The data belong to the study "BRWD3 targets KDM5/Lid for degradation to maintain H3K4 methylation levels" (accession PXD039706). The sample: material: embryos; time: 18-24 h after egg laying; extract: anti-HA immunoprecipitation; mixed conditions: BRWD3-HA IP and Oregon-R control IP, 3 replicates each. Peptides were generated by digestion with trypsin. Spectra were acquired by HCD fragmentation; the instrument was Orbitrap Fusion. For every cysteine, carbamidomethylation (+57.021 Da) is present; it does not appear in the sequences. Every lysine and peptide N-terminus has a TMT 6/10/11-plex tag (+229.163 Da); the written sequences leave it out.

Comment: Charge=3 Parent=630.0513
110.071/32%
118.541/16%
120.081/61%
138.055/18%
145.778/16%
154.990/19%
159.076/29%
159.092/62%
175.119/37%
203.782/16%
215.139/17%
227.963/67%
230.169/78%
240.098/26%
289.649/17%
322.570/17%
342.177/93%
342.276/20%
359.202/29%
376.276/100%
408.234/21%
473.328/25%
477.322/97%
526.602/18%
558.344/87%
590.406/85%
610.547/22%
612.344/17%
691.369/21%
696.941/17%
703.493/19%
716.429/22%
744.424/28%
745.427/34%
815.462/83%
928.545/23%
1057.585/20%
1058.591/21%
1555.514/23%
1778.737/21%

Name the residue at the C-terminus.
Lysine (K)

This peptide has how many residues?
12 residues in total.

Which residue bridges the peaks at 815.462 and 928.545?
Measured gap 113.083 versus residue mass 113.084: a match to leucine or isoleucine (L/I).

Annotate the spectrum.
| m/z | ion |
|---|---|
| 376.28 | y1 +K |
| 477.32 | y2 +T |
| 590.41 | y3 +L |
| 703.49 | y4 +L |
| 558.34 | b3 +LSQ |
| 744.42 | b4 +W |
| 815.46 | b5 +A |
| 928.55 | b6 +L |
| 1057.59 | b7 +E |
| 716.43 | a4 |
| 215.14 | LT internal |
| 159.09 | imm(W) |
| 230.17 | whole tag |
| 1058.59 | b7 M+1 |

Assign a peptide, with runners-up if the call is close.
LSQWALEQLLTK
Probability correct: 99%

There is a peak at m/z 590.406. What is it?
m/z 590.406 is due to y3, that is, the last 3 residues (LTK), charge 1+.

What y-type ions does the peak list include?
y1, y2, y3 and y4.

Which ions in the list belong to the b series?
b3, b4, b5, b6 and b7.

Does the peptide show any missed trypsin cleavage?
Count: 0.